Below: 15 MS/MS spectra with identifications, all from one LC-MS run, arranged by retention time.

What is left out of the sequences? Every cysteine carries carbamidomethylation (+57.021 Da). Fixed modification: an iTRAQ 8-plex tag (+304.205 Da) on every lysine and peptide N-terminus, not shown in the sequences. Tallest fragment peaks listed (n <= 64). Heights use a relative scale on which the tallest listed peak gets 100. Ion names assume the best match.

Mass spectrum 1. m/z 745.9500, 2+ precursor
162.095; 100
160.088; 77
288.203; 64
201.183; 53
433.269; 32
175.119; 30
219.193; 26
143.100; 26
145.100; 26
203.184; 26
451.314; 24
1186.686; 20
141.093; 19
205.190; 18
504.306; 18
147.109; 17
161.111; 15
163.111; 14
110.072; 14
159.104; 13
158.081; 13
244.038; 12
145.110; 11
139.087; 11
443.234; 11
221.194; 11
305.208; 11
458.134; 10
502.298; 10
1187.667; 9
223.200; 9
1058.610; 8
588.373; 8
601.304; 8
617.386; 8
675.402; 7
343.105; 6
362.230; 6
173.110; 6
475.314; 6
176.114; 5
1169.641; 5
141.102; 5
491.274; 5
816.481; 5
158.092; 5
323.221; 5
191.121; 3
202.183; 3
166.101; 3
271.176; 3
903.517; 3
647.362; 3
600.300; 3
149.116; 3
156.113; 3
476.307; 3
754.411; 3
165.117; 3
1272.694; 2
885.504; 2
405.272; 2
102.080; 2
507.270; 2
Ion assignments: 433.269 is b1, 451.314 is y1, 504.306 is b2, 110.072 is Imm-H, 305.208 is tag ion, 1058.610 is y7, 588.373 is y2, 617.386 is b3, 675.402 is y3, 816.481 is b5, 903.517 is b6, 476.307 is a2, 885.504 is b6-H2O, 405.272 is a1
Match: QAIQASHK
Assignment confidence: 90%
Explained intensity: 16%
Organism: Homo sapiens

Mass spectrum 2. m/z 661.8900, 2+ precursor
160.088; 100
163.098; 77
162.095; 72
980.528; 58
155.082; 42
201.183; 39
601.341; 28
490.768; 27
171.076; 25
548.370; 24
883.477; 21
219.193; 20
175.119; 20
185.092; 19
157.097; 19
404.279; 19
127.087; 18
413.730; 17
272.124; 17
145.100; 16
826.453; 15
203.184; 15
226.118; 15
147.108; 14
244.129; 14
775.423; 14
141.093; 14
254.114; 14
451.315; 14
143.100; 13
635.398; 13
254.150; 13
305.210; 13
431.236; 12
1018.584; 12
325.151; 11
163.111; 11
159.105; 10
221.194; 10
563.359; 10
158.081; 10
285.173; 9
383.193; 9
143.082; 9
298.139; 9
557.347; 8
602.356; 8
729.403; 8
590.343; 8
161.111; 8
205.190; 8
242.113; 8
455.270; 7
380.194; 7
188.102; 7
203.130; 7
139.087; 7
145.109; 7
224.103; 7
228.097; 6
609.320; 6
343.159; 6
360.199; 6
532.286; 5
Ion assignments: 548.370 is y2, 404.279 is b1, 775.423 is b5, 451.315 is y1, 305.210 is tag ion, 590.343 is b3
Match: VGEANPK
Assignment confidence: 90%
Explained intensity: 8%
Organism: Homo sapiens

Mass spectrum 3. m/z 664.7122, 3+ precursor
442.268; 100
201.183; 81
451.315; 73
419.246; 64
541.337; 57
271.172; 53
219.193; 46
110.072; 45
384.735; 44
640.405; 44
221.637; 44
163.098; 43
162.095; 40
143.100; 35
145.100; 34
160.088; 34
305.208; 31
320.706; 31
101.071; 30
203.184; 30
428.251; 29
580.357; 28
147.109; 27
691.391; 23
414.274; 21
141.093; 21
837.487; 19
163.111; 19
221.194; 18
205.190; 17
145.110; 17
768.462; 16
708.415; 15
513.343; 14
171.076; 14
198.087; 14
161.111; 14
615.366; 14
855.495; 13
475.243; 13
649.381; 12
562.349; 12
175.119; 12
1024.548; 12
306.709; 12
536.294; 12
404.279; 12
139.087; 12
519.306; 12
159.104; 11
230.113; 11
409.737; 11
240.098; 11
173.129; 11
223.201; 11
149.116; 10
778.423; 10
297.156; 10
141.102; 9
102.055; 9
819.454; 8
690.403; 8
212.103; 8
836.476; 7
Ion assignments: 442.268 is b1, 451.315 is y1, 419.246 is b5-H2O++, 541.337 is b2, 271.172 is b2++, 110.072 is Imm-H, 384.735 is b4++, 640.405 is b3, 221.637 is b1++, 305.208 is tag ion, 320.706 is b3++, 101.071 is Imm-Q, 428.251 is b5++, 580.357 is y2, 691.391 is y3-NH3, 414.274 is a1, 837.487 is b5-H2O, 768.462 is b4, 708.415 is y3, 513.343 is a2, 855.495 is b5, 562.349 is y2-H2O, 1024.548 is y6, 519.306 is b7-H2O++, 230.113 is internal-TQ, 409.737 is y4-H2O++, 102.055 is Imm-E, 819.454 is y4-NH3, 690.403 is y3-H2O, 212.103 is internal-TQ-H2O, 836.476 is y4
Match: HVVQSISTQQEK
Assignment confidence: 99%
Explained intensity: 57%
Organism: Homo sapiens

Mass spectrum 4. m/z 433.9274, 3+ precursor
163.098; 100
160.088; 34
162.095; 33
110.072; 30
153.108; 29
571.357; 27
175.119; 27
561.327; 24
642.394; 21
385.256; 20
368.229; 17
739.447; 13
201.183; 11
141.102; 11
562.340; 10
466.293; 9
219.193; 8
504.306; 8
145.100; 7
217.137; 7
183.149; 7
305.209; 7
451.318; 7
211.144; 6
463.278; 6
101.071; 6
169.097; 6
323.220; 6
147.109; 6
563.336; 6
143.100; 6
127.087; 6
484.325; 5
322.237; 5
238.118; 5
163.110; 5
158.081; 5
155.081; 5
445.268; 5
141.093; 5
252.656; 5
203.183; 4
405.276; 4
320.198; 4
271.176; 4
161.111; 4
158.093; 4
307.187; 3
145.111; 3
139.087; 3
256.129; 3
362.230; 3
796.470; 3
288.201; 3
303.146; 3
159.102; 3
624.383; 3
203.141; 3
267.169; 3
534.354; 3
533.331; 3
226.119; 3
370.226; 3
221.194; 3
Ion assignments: 571.357 is y5, 175.119 is y1, 561.327 is b3, 642.394 is y6, 385.256 is y3, 368.229 is y3-NH3, 739.447 is y7, 504.306 is b2, 101.071 is Imm-Q, 484.325 is y4, 238.118 is internal-PAS-H2O, 405.276 is a1, 271.176 is y2-NH3, 158.093 is y1-NH3, 256.129 is internal-PAS, 796.470 is y8, 288.201 is y2, 624.383 is y6-H2O, 533.331 is a3, 226.119 is internal-AGP, 370.226 is y7++
Match: QAGPASVPLR
Assignment confidence: 99%
Explained intensity: 32%
Organism: Homo sapiens

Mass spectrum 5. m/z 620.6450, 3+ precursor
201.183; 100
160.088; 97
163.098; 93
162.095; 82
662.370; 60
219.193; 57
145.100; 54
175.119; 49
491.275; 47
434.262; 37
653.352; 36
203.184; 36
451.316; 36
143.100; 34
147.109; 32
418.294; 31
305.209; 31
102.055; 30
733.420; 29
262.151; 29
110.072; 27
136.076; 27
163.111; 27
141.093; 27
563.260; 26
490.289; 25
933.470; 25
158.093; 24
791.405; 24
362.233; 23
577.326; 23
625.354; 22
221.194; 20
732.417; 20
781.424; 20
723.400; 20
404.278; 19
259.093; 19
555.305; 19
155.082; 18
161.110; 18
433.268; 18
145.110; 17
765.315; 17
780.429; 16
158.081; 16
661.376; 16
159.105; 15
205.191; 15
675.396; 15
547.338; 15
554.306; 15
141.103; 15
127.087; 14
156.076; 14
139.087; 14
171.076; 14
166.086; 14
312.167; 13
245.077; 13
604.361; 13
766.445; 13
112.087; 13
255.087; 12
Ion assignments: 175.119 is y1, 653.352 is b3, 305.209 is tag ion, 136.076 is Imm-Y, 490.289 is b2, 158.093 is y1-NH3, 625.354 is a3, 433.268 is b1, 766.445 is b4, 112.087 is Imm-R-NH3
Match: QGYILNSDQTTCR
Assignment confidence: 90%
Explained intensity: 14%
Organism: Homo sapiens

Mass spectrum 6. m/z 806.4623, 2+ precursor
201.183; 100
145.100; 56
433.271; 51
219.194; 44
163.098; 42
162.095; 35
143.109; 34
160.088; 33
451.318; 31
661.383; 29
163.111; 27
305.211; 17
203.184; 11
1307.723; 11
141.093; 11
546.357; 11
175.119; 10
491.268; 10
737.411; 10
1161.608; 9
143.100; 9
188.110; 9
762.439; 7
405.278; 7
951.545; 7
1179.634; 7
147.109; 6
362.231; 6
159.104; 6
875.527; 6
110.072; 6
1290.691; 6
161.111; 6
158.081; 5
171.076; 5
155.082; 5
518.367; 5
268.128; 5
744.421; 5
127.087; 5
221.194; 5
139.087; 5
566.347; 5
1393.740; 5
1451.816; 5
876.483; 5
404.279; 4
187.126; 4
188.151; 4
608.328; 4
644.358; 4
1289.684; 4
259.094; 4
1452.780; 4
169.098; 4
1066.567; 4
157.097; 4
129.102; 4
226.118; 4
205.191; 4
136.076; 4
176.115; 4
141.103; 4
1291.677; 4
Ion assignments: 433.271 is b1, 451.318 is y1, 661.383 is b3, 305.211 is tag ion, 546.357 is b2, 737.411 is y4, 1161.608 is b8, 762.439 is b4, 405.278 is a1, 951.545 is y6, 875.527 is b5, 518.367 is a2, 744.421 is b4-H2O, 566.347 is y2, 644.358 is b3-NH3, 1066.567 is y7
Match: QLDTLGNDK
Assignment confidence: 99%
Explained intensity: 26%
Organism: Homo sapiens

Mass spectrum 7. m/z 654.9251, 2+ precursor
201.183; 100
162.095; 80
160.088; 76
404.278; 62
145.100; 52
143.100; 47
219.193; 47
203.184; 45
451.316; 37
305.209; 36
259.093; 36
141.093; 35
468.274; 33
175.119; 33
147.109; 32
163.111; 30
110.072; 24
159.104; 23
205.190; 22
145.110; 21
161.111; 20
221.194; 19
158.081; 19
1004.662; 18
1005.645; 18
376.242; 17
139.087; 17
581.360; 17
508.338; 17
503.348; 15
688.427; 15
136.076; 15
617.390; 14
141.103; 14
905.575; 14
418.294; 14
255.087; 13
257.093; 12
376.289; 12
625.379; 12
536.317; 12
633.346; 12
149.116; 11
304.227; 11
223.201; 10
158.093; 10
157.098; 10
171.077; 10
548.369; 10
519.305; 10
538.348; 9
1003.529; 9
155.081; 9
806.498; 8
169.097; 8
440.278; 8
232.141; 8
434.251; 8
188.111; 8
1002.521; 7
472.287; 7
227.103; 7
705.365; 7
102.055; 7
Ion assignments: 404.278 is b1, 451.316 is y1, 305.209 is tag ion, 508.338 is y2, 503.348 is b2, 688.427 is b4, 617.390 is b3, 905.575 is y6, 376.289 is a1, 806.498 is y5
Match: VVNALGK
Assignment confidence: 90%
Explained intensity: 16%

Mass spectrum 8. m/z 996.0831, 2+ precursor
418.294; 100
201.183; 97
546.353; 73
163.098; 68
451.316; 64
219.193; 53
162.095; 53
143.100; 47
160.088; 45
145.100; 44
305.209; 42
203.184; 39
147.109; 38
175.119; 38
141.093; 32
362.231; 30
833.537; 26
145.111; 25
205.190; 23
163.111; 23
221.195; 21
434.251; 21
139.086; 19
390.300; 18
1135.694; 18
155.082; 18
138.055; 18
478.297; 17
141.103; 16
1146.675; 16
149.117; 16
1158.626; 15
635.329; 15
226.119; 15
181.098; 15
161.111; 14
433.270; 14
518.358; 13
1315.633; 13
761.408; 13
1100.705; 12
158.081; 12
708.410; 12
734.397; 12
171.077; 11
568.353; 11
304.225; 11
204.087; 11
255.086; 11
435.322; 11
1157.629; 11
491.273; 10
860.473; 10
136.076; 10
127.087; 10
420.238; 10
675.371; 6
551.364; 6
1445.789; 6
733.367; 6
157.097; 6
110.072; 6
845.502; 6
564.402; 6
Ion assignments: 418.294 is b1, 546.353 is b2, 451.316 is y1, 305.209 is tag ion, 833.537 is y5, 390.300 is a1, 1146.675 is y8, 1158.626 is b8, 518.358 is a2, 1445.789 is y11, 845.502 is b5, 564.402 is y2
Match: IQPTTPSEPTAIK
Assignment confidence: 99%
Explained intensity: 26%
Organism: Homo sapiens

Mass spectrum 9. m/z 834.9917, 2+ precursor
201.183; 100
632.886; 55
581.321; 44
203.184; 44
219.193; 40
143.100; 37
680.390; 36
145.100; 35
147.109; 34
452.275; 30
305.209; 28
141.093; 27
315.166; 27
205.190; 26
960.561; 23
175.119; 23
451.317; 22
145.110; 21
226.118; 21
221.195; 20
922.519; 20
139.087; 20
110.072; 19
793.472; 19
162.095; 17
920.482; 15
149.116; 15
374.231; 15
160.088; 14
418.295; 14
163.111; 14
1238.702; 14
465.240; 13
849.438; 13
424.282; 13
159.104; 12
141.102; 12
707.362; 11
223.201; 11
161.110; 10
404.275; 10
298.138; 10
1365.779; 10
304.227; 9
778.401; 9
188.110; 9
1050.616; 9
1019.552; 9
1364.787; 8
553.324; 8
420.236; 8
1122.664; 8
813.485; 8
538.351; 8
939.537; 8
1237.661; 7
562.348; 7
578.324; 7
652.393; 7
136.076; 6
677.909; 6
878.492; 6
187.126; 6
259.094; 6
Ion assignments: 581.321 is b2, 680.390 is b3, 452.275 is b1, 305.209 is tag ion, 315.166 is y3, 922.519 is b5, 793.472 is b4, 374.231 is y4++, 424.282 is a1, 298.138 is y3-NH3, 553.324 is a2, 652.393 is a3, 677.909 is b6++
Match: FEVIEKPQA
Assignment confidence: 98%
Explained intensity: 22%
Organism: Homo sapiens

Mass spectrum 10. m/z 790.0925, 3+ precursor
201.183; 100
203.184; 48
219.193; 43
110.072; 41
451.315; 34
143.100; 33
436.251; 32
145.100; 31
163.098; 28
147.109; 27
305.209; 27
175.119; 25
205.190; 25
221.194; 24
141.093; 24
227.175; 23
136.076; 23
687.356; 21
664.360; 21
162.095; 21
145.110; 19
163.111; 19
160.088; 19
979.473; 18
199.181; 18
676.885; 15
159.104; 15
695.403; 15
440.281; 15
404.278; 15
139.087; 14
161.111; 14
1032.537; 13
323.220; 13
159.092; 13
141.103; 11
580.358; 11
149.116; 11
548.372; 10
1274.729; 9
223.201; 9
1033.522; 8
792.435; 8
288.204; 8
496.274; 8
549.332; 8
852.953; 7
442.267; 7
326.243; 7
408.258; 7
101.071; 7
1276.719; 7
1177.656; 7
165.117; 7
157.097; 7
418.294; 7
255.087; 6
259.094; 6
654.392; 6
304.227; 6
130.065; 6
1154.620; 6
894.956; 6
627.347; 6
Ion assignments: 451.315 is y1, 436.251 is b1, 305.209 is tag ion, 664.360 is b3, 979.473 is b6, 695.403 is y10++, 580.358 is y2, 792.435 is y4, 549.332 is b2, 852.953 is y13++, 408.258 is a1, 1276.719 is y9, 1177.656 is y8, 894.956 is b14++
Match: MLDAEDIVGTARPDEK
Assignment confidence: 99%
Explained intensity: 19%
Organism: Homo sapiens

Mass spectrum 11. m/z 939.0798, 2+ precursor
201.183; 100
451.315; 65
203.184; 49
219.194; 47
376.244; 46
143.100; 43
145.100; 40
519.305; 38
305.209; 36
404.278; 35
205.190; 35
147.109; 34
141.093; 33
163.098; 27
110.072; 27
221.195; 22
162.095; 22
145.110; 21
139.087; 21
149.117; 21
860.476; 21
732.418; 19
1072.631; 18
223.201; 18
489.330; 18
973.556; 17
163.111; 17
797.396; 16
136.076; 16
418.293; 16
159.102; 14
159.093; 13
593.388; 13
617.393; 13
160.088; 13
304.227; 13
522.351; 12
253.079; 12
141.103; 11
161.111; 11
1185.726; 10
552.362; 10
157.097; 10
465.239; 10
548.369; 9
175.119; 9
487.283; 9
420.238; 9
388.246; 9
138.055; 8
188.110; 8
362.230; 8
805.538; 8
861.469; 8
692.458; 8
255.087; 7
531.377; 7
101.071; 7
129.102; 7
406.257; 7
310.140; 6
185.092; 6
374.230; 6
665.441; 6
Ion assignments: 451.315 is y1, 376.244 is b1, 305.209 is tag ion, 860.476 is b5, 732.418 is b4, 1072.631 is b7, 489.330 is b2, 973.556 is b6, 593.388 is y3, 617.393 is b3, 522.351 is y2, 1185.726 is b8, 805.538 is y5, 692.458 is y4, 101.071 is Imm-Q
Match: ALQDQLVLVAAK
Assignment confidence: 99%
Explained intensity: 25%
Organism: Homo sapiens

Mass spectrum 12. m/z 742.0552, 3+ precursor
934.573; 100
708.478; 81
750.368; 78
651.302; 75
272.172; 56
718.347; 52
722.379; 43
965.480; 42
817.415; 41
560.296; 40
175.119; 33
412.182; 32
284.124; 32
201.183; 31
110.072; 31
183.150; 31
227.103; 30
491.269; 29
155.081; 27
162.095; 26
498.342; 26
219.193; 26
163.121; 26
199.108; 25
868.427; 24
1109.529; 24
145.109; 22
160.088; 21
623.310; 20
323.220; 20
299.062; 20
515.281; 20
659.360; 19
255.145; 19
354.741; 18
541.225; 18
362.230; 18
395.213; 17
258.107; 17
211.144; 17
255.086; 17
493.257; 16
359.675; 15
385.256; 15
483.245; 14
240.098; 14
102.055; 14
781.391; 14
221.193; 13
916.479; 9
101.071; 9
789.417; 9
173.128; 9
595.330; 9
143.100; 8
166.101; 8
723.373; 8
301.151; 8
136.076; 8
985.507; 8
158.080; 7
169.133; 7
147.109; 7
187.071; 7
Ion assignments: 934.573 is y8, 708.478 is y6, 750.368 is b4, 651.302 is b3, 272.172 is y2, 722.379 is a4, 175.119 is y1, 412.182 is internal-PGEQ, 284.124 is internal-PGE, 491.269 is b2, 498.342 is y4, 623.310 is a3, 255.145 is y2-NH3, 354.741 is y6++, 541.225 is internal-PGEQE, 362.230 is b1, 385.256 is y3, 102.055 is Imm-E, 101.071 is Imm-Q
Match: GECVPGEQEPEPILIPR
Assignment confidence: 99%
Explained intensity: 45%
Organism: Homo sapiens

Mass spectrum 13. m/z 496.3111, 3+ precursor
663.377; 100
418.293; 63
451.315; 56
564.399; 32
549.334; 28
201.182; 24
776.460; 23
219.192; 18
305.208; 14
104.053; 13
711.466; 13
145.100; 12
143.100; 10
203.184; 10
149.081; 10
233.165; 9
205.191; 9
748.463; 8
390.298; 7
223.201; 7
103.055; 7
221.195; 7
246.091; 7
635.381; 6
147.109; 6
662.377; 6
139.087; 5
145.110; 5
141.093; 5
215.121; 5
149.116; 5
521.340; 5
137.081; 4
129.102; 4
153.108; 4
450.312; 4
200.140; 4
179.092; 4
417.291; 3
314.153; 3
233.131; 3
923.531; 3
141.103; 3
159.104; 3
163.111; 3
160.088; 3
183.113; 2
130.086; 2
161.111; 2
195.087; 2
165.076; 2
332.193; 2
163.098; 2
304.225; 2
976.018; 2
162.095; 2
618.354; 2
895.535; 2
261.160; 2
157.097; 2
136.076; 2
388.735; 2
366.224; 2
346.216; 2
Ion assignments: 663.377 is b3, 418.293 is b1, 451.315 is y1, 564.399 is y2, 549.334 is b2, 776.460 is b4, 305.208 is tag ion, 104.053 is Imm-M, 711.466 is y3, 233.165 is internal-IF-CO, 748.463 is a4, 390.298 is a1, 246.091 is internal-MN, 635.381 is a3, 521.340 is a2, 923.531 is b5, 895.535 is a5, 261.160 is internal-IF
Match: LMNIFLK
Assignment confidence: 99%
Explained intensity: 64%
Organism: Homo sapiens

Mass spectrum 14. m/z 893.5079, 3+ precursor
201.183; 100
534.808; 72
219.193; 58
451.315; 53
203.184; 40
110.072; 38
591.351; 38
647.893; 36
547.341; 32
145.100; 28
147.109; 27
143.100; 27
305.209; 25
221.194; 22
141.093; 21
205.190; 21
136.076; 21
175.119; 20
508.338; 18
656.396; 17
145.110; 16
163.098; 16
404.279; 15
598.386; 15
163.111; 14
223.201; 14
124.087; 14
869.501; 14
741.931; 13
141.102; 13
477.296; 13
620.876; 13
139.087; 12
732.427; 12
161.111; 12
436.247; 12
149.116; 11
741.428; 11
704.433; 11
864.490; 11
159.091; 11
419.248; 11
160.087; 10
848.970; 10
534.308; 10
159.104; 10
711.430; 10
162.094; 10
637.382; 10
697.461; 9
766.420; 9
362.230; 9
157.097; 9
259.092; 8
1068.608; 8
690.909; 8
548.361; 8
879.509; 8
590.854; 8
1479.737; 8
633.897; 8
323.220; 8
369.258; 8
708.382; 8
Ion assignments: 534.808 is b4++, 451.315 is y1, 591.351 is b5++, 647.893 is b6++, 305.209 is tag ion, 598.386 is y2, 869.501 is y5, 477.296 is b3++, 704.433 is b7++, 848.970 is b9++, 1068.608 is b4
Match: TKDDIIICEIGDVFK
Assignment confidence: 99%
Explained intensity: 25%
Organism: Homo sapiens

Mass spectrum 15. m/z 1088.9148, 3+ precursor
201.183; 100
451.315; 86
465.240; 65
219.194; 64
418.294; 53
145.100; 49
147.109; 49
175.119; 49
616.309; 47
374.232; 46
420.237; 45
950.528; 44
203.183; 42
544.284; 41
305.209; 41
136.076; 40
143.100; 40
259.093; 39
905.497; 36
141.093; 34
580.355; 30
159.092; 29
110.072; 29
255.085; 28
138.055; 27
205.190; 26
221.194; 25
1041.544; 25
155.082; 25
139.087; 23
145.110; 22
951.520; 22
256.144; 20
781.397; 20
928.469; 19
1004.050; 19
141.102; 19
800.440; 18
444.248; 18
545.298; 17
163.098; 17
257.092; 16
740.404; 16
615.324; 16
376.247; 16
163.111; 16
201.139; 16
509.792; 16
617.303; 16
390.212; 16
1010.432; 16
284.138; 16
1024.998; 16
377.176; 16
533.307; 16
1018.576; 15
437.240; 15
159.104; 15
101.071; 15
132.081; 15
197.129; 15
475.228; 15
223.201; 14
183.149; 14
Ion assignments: 175.119 is y1, 616.309 is y6, 136.076 is Imm-Y, 905.497 is b7, 390.212 is y4, 533.307 is b3, 1018.576 is b8
Match: GGNTLTGLALNYIFENSFKPEAGSR
Assignment confidence: 90%
Explained intensity: 12%
Organism: Homo sapiens

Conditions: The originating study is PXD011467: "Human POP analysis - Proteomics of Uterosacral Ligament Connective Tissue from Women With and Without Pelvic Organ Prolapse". Taxon: Homo sapiens. Recorded for this sample: material: uterosacral ligament connective tissue. The protease used was trypsin. Source instrument: Q Exactive.